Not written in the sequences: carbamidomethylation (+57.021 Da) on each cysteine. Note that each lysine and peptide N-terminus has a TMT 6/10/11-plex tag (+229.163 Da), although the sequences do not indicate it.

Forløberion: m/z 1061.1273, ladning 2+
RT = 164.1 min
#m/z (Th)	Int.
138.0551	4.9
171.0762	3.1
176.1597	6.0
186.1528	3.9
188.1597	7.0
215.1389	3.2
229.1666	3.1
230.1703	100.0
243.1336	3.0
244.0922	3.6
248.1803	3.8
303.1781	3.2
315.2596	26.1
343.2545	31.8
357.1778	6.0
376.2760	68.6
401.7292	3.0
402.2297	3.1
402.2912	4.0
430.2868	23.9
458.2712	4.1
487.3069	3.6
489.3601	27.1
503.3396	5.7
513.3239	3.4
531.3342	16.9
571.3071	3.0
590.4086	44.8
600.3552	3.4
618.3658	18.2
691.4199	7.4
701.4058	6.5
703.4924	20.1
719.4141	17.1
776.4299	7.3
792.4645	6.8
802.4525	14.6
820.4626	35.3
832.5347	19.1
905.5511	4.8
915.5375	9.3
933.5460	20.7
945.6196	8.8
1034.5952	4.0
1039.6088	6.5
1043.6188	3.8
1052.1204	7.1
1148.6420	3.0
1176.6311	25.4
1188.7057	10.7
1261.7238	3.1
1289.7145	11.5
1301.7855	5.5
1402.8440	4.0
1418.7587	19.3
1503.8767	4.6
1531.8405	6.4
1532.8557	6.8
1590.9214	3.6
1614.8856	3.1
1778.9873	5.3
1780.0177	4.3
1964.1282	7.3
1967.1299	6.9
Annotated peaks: 376.2760 [y1 +K] | 489.3601 [y2 +I] | 590.4086 [y3 +T] | 703.4924 [y4 +I] | 832.5347 [y5 +E] | 945.6196 [y6 +I] | 1188.7057 [y8 +EN] | 1301.7855 [y9 +I] | 1402.8440 [y10 +T] | 1503.8767 [y11 +T] | 1590.9214 [y12 +S] | 1778.9873 [y14 +ST] | 343.2545 [b1 +L] | 430.2868 [b2 +S] | 531.3342 [b3 +T] | 618.3658 [b4 +S] | 719.4141 [b5 +T] | 820.4626 [b6 +T] | 933.5460 [b7 +I] | 1176.6311 [b9 +EN] | 1289.7145 [b10 +I] | 1418.7587 [b11 +E] | 1531.8405 [b12 +I] | 513.3239 [b3-H2O] | 600.3552 [b4-H2O] | 701.4058 [b5-H2O] | 802.4525 [b6-H2O] | 915.5375 [b7-H2O] | 1614.8856 [b13-H2O] | 315.2596 [a1] | 402.2912 [a2] | 503.3396 [a3] | 691.4199 [a5] | 792.4645 [a6] | 905.5511 [a7] | 1148.6420 [a9] | 1261.7238 [a10] | 1052.1204 [prec-H2O^2] | 215.1389 [internal TI] | 243.1336 [internal IE] | 244.0922 [internal EN] | 357.1778 [internal IEN] | 230.1703 [intact tag] | 1532.8557 [b12+i]
Proposed peptide: LSTSTTIENIEITIK
Confidence in the match: firm, 99%
Modified residues: only the fixed ones
Mass error: +2.6 ppm
Explained intensity: 88%
Cleavages seen: 13 of 14
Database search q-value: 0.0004
Protein: Gamma-adducin (ADD3, Q9UEY8)
Taxon: Homo sapiens
Precursor neutral mass: 2120.240 Da

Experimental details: Organism of origin: Homo sapiens. The peptides come from proteins digested with trypsin. Spectra were recorded on Q Exactive using HCD fragmentation.